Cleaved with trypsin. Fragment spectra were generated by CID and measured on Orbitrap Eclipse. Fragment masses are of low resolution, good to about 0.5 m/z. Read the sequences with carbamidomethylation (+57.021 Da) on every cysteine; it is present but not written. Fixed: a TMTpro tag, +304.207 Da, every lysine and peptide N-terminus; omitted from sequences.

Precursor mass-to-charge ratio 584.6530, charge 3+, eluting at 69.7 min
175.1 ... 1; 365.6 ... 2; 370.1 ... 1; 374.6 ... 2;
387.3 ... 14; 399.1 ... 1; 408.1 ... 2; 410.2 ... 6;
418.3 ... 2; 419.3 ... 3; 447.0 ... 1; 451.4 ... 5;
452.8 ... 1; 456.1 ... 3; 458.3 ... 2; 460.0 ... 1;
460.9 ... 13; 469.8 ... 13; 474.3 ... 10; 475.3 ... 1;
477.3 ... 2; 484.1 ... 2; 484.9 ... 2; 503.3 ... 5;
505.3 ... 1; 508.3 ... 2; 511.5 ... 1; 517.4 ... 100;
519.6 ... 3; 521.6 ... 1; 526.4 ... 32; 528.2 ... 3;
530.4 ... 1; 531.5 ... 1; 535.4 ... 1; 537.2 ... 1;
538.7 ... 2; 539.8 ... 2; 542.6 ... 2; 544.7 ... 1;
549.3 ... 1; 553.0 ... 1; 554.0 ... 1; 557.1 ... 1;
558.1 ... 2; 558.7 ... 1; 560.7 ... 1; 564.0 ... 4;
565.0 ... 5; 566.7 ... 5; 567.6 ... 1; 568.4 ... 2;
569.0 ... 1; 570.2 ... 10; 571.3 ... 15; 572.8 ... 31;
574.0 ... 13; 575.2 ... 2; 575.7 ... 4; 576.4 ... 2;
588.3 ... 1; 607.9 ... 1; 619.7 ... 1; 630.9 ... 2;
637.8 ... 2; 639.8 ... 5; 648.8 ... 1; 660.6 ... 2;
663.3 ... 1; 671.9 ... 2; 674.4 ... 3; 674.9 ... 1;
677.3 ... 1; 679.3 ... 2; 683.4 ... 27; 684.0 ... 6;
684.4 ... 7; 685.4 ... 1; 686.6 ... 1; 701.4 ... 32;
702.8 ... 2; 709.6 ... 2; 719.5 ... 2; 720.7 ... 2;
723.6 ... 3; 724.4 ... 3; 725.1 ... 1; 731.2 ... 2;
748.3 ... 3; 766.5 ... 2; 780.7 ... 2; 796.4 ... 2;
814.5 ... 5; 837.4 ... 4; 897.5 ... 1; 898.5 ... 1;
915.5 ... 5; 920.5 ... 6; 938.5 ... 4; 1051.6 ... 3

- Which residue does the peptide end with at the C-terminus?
  Arginine, R.

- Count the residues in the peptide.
  Number of residues: 14.

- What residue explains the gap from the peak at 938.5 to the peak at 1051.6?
  Observed difference: 113.1. Matching residue: leucine or isoleucine (L/I). Residue mass: 113.1.

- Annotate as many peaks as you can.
  y3 387.3
b1 418.3
y8++ 458.3
b7-H2O++ 460.9
b7++ 469.8
y4 474.3
y4 13C 475.3
b8-H2O++ 517.4
b8++ 526.4
y5-H2O 570.2
y5-NH3 571.3
b11-H2O++ 674.4
b4 679.3
b11++ or y6-H2O 683.4
y6 701.4
y7 814.5
b6 837.4
y8 915.5
b7-H2O 920.5
b7 938.5
b8 1051.6

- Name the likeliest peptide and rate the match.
  * LSSSSATLLNSPDR (99%)

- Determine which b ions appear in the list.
  b1, b4, b6, b7 and b8.

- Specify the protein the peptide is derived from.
  Ensconsin (Map7, O88735), residues 199 to 212.

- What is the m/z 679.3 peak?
  The signal at m/z 679.3 corresponds to b4, namely the first 4 residues (LSSS), charge 1+.